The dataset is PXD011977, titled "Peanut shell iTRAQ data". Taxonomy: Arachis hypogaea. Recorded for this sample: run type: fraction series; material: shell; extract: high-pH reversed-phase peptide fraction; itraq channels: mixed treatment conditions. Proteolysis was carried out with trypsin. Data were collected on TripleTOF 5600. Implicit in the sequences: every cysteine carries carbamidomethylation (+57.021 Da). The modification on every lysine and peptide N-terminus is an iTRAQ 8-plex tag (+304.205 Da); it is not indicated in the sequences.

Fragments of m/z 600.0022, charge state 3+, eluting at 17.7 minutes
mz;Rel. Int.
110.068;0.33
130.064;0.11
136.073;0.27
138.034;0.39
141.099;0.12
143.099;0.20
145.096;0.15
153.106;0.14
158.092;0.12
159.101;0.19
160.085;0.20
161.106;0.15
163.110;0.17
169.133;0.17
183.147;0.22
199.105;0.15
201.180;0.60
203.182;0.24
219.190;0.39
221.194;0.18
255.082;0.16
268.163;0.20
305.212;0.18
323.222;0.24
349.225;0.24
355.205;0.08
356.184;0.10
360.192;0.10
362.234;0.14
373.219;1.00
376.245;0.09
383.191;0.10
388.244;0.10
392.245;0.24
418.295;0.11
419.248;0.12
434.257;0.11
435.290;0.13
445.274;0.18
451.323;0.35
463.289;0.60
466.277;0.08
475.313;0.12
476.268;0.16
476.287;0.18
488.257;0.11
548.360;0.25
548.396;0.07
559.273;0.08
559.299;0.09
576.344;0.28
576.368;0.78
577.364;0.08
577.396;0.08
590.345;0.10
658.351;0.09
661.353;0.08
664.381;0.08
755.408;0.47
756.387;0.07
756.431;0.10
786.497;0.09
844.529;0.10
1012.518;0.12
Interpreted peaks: y1-17 158.092, whole tag 305.212, y3-18 355.205, y3 373.219, int(PVAD) 383.191, b1 392.245, a2 435.290, b2-18 445.274, b2 463.289, a3 548.360, y5 559.273, b3 576.368, y6 658.351, y7 755.408, b5 786.497, y10 1012.518
Matches:
- SALPIGAEPVADPTR (confident, 99%)
Modified residues: only the fixed ones | Error: -5.1 ppm | Explained intensity: 35% | Cleavages seen: 8 of 14 | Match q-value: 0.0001 | Neutral mass: 1796.985 Da | Order taken from the database: P4-I5, G6-E8, A11-D12, P13-R15